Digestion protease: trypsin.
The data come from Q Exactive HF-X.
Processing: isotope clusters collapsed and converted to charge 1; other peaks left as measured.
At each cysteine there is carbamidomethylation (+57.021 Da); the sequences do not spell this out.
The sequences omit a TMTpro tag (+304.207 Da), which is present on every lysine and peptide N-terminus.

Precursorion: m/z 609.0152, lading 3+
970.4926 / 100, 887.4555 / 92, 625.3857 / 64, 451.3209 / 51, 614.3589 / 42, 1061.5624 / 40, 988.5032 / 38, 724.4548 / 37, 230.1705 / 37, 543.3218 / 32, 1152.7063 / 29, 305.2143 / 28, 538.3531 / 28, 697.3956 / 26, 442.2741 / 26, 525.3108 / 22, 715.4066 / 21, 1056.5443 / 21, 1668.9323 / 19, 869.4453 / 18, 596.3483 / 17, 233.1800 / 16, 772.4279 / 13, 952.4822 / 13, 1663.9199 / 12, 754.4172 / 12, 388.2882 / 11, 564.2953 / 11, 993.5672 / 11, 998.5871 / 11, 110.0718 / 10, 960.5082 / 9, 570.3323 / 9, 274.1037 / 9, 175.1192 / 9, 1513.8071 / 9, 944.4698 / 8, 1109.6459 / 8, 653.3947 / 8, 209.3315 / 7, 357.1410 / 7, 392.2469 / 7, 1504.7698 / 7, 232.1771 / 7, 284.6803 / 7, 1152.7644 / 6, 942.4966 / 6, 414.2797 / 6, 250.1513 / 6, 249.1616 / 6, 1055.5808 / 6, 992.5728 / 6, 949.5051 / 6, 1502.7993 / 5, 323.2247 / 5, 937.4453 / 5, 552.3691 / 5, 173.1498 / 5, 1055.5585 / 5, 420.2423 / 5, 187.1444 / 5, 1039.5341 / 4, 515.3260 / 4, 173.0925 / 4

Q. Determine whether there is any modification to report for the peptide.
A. The answer is no.

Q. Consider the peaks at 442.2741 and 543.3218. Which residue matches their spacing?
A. Difference 101.0477, in line with threonine (T) (residue mass 101.0477).

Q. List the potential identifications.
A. HTATGDTIVSSK 0.99

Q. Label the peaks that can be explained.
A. 451.32 y1; 538.35 y2; 625.39 y3; 724.45 y4; 442.27 b1; 543.32 b2; 614.36 b3; 715.41 b4; 772.43 b5; 887.46 b6; 988.50 b7; 525.31 b2-18; 596.35 b3-18; 697.40 b4-18; 754.42 b5-18; 869.45 b6-18; 970.49 b7-18; 414.28 a1; 515.33 a2; 960.51 a7; 173.09 TA internal; 274.10 TGD internal; 110.07 immonium H; 305.21 tag ion

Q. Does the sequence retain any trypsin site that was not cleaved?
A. The peptide contains none.

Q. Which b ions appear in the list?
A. b1, b2, b3, b4, b5, b6 and b7.

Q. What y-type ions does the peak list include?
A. y1, y2, y3 and y4.